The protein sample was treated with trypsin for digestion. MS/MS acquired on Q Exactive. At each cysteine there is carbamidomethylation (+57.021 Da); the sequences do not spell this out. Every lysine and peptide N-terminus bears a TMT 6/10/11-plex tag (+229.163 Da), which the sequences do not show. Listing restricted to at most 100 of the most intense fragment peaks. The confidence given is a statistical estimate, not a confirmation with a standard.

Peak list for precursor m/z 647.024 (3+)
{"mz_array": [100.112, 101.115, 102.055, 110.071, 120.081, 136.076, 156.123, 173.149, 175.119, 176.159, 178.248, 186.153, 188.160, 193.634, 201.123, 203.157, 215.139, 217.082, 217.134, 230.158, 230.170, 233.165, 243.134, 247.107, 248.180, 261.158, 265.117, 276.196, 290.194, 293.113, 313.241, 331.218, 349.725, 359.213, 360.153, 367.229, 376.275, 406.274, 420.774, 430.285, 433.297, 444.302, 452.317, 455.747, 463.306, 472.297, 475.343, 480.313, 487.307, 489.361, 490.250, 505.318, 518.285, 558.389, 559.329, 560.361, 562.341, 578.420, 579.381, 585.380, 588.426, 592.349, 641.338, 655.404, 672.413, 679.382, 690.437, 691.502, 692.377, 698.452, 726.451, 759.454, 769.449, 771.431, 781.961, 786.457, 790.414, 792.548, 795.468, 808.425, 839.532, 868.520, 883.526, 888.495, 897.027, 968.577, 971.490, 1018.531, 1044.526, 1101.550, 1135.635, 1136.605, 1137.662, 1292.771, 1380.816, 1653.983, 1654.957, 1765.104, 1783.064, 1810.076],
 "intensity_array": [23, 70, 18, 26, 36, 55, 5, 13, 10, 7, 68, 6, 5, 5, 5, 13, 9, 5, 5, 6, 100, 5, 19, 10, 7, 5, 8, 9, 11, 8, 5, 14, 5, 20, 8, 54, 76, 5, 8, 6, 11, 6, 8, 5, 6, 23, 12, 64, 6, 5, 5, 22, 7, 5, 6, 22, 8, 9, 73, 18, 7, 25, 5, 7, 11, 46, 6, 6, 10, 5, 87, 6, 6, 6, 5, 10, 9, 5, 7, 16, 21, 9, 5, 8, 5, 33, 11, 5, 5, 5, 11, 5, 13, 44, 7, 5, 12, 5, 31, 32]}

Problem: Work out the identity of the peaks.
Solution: 376.28 -> y1 +K, 505.32 -> y2 +E, 592.35 -> y3 +S, 679.38 -> y4 +S, 808.43 -> y5 +E, 971.49 -> y6 +Y, 367.23 -> b1 +H, 480.31 -> b2 +I, 579.38 -> b3 +V, 290.19 -> b3(2+), 726.45 -> b4 +F, 839.53 -> b5 +L, 968.58 -> b6 +E, 487.31 -> y2-H2O, 790.41 -> y5-H2O, 452.32 -> a2, 698.45 -> a4, 215.14 -> int. LE-CO, 217.08 -> int. ES, 233.17 -> int. FL-CO, 243.13 -> int. LE, 261.16 -> int. FL, 265.12 -> int. EY-CO, 293.11 -> int. EY, 102.06 -> E immonium, 110.07 -> H immonium, 120.08 -> F immonium, 136.08 -> Y immonium, 230.17 -> whole tag

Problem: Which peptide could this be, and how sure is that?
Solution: HIVFLEYESSEK [secure, 99%]

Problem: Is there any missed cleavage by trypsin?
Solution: None present.

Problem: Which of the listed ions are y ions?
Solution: y1, y2, y3, y4, y5 and y6.

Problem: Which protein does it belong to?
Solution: Phosphatidylinositol-3,5-bisphosphate 3-phosphatase MTMR14 (MTMR14, Q8NCE2), residues 88 to 99.

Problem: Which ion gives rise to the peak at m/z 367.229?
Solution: m/z 367.229 = b1; the first residue (H), charge 1+.